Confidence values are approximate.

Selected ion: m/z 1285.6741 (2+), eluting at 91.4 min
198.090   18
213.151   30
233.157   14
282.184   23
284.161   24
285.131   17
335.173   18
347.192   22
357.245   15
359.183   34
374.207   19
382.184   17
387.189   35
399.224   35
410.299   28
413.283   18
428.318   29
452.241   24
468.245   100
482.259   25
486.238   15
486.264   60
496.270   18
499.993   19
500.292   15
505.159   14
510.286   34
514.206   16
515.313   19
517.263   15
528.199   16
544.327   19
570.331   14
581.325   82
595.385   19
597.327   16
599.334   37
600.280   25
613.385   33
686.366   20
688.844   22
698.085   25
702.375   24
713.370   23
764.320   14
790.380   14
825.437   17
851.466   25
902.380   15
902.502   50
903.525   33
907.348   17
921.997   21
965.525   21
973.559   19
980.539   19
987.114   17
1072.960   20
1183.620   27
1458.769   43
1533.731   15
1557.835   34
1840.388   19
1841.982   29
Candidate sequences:
- VIDASIMPSVVSGNLNAPTIMIAEK (0.90)
Mods: none
Elemental formula: C112H192N28O36S2
Theoretical neutral mass: 2569.3495 Da
Precursor error: -6.2 ppm
Matched intensity: 35%
Cleavages seen: 8 of 24
Measured neutral mass: 2569.334 Da
Ions assigned: int(PSV) 284.16; y3+ 347.19; int(IDAS) 387.19; b4+ 399.22; b5-H2O+ 468.25; b5+ 486.26; b6-H2O+ 581.33; b6+ 599.33; y13++ 686.37; y8+ 902.50; y11-NH3+ 1183.62; y14+ 1458.77; y15+ 1557.84

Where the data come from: The origin of the sample is Rattus norvegicus. Liver tissue homogenized and lyophilized; bile after 6 h perfusion; FASP digestion and desalting; nanoHPLC (UltiMate 3000) coupled to ESI-QTOF Impact II; ProteinScape label-free quantification, emPAI for bile. The sample: strain: Sprague-Dawley; material: liver tissue. The proteins were cleaved with trypsin. Which instrument? impact II.